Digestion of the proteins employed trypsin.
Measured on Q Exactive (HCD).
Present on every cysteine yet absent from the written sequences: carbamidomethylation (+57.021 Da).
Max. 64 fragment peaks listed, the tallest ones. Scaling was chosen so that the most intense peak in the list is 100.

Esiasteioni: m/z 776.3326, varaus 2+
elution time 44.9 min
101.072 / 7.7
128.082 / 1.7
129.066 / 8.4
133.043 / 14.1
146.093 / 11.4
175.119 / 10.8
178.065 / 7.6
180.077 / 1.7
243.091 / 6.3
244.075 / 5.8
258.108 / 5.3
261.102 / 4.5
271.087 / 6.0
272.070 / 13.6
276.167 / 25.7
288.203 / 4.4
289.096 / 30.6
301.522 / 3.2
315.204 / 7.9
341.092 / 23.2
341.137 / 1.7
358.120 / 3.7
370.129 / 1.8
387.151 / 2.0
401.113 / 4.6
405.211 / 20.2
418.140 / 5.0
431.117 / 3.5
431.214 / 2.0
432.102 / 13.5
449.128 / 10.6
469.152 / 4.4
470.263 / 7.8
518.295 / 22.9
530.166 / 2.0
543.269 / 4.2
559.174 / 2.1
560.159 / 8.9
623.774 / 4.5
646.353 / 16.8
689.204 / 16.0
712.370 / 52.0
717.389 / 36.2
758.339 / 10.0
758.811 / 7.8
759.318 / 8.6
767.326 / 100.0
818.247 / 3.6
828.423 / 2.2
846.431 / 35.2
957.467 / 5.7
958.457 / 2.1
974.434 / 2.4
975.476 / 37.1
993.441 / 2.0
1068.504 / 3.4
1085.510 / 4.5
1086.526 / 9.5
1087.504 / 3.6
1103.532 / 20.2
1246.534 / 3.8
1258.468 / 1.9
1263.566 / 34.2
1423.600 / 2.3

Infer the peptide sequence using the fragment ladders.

Precursor: m/z 776.3326; charge: 2+; neutral mass: 1550.651 Da.

With water plus a proton (19.018) as the starting point, the y ladder from the C-terminus reads:
y1 175.119: +156.101 = R
y2 276.167: +101.048 = T
y3 405.211: +129.044 = E
y4 518.295: +113.084 = L/I
y5 646.353: +128.058 = Q
y6 717.389: +71.036 = A
y7 846.431: +129.042 = E
y8 975.476: +129.045 = E
y9 1103.532: +128.056 = Q
y10 1263.566: +160.034 = C(+57.02)
y11 1423.600: +160.034 = C(+57.02)
From the last y ion to the whole peptide (MH+): 128.06 = Q

The b ladder begins at 1.007 (a proton) and is read from the N-terminus:
b2 289.096: +288.089 = possibly C(+57.02) + Q (order not shown)
b3 449.128: +160.032 = C(+57.02)

Matched to QCCQEEAQLETR, 1550.645 Da calc. The mass differences alone cannot distinguish L from I.

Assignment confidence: almost certain, 99%
Ion assignments: [(101.072, "a1"), (133.043, "Imm-C(cam)"), (175.119, "y1"), (258.108, "internal QE"), (261.102, "a2"), (271.087, "b2-H2O"), (272.070, "b2-NH3"), (276.167, "y2"), (289.096, "b2"), (387.151, "internal QEE"), (405.211, "y3"), (418.140, "internal CQE"), (431.117, "b3-H2O"), (432.102, "b3-NH3"), (449.128, "b3"), (518.295, "y4"), (543.269, "y9-H2O++"), (559.174, "b4-H2O"), (560.159, "b4-NH3"), (623.774, "y10-NH3++"), (646.353, "y5"), (689.204, "b5-NH3"), (717.389, "y6"), (767.326, "parent-H2O++"), (818.247, "b6-NH3"), (828.423, "y7-H2O"), (846.431, "y7"), (957.467, "y8-H2O"), (958.457, "y8-NH3"), (975.476, "y8"), (1103.532, "y9"), (1246.534, "y10-NH3"), (1263.566, "y10"), (1423.600, "y11")]